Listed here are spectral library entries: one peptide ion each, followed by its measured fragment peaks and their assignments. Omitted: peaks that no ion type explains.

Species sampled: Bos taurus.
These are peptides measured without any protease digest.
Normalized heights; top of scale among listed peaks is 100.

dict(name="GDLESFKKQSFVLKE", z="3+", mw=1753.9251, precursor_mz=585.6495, mz=[102.055,120.081,130.050,148.060,173.055,215.139,242.186,243.133,276.155,286.139,389.238,415.181,488.305,635.376,722.406,731.393,850.465,905.471,978.565,1033.529,1106.653,1253.720,1322.746,1340.753,1451.784,1469.796,1479.782,1564.861,1582.880,1607.874,1697.905,1754.926], RelativeIntensity=[1,1,1,4,2,1,1,2,4,4,2,2,1,1,3,1,1,1,4,1,4,5,5,34,11,36,5,3,37,10,7,100], ion=["E immonium","F immonium","y1-H2O","y1","b2","LE-CO internal","LK internal","LE internal","y2","b3","y3","b4","y4","y5","y6","b13-H2O 2+","y7","b8","y8","b9","y9","y10","y11-H2O","y11","y12-H2O","y12","b13","y13-H2O","y13","b14","y14","p"])
Certainty: 99%

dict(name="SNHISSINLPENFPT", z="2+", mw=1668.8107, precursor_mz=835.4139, mz=[110.071,120.080,199.107,217.118,227.102,244.092,339.140,341.144,364.184,452.224,460.218,488.212,539.255,608.280,653.824,687.296,704.323,739.372,817.411,853.412,938.499,948.484,949.469,966.496,1192.590,1306.636,1425.707,1436.677,1453.705], RelativeIntensity=[3,6,7,69,3,3,8,12,13,11,7,17,4,4,6,8,23,5,5,28,5,5,8,93,14,29,6,11,100], ion=["H immonium","F immonium","y2-H2O","y2","PE internal","EN internal","b3","PEN internal","y3","b4","y4-H2O","PENF internal","b5","b6-H2O","b12 2+","y6-NH3","y6","b7","y7","b8","a9","b9-H2O","b9-NH3","b9","b11","b12","a13","b13-NH3","b13"])
Certainty: 99%

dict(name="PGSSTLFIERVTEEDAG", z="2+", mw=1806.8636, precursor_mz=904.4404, mz=[155.081,242.113,329.145,412.181,430.192,515.282,525.266,543.275,690.343,803.430,876.403,932.468,1005.443,1118.529,1187.633,1265.597,1288.684,1378.677,1399.715,1417.732,1479.723,1546.778,1566.756,1643.787,1653.790,1661.792,1710.801,1714.824,1732.835,1807.864], RelativeIntensity=[2,2,1,2,1,1,2,2,2,2,2,1,6,10,3,15,6,7,2,5,3,10,1,2,2,28,2,3,16,100], ion=["b2","b3","b4","b5-H2O","b5","a6","b6-H2O","b6","b7","b8","y8","b9","y9","y10","b11","y11","b12","y12","b13-H2O","b13","y13","b14","y14","b15-H2O","y15","b15","y16","b16-H2O","b16","p"])
Certainty: 99%

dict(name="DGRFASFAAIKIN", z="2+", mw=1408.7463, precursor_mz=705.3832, mz=[242.185,246.144,374.238,487.323,696.371,852.398,923.434,1008.522,1036.518,1164.611,1249.700,1259.688,1277.696,1294.719,1409.748], RelativeIntensity=[2,2,6,1,1,6,22,6,39,10,2,7,36,5,100], ion=["IK internal","y2","y3","y4","p-H2O 2+","b8","b9","a10","b10","b11","a12","b12-H2O","b12","y12","p"])
Certainty: 99%